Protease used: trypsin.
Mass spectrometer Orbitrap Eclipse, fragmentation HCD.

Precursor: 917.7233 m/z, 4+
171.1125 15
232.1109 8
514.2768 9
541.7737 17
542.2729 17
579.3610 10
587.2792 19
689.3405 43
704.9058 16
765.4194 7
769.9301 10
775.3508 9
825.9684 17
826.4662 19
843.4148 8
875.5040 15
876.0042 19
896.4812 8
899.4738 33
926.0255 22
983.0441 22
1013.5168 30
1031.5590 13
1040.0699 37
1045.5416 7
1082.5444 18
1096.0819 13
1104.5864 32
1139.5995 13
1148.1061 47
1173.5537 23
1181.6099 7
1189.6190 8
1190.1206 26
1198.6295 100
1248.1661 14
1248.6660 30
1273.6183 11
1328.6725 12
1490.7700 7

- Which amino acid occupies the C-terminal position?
  The residue is arginine (R).

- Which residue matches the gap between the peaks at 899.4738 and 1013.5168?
  The two peaks differ by 114.0430; this matches asparagine (N), residue mass 114.0429.

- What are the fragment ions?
  579.3610 y4, 765.4194 y6 +GE, 704.9058 y11 2+, 825.9684 y13 2+ +IE, 875.5040 y14 2+ +V, 926.0255 y15 2+ +T, 983.0441 y16 2+ +N, 1040.0699 y17 2+ +N, 1104.5864 y18 2+ +E, 1148.1061 y19 2+ +S, 1198.6295 y20 2+ +T, 1248.1661 y21 2+ +V, 171.1125 b2 +AV, 542.2729 b5 +YAH, 689.3405 b6 +F, 899.4738 b8 +PI, 1013.5168 b9 +N, 1173.5537 b10 +C[Carbamidomethyl], 587.2792 b10 2+, 1031.5590 y17-NH3 2+, 1096.0819 y18-NH3 2+, 1189.6190 y20-H2O 2+, 1190.1206 y20-NH3 2+, 514.2768 a5, 826.4662 y13 2+ iso1, 876.0042 y14 2+ iso1, 1248.6660 y21 2+ iso1

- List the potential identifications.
  AVYAHFPINC[Carbamidomethyl]VTSENNTVIEIRNFLGEKYIR 0.99

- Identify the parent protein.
  Large ribosomal subunit protein uL6 (RpL9, P50882), residues 92 to 122.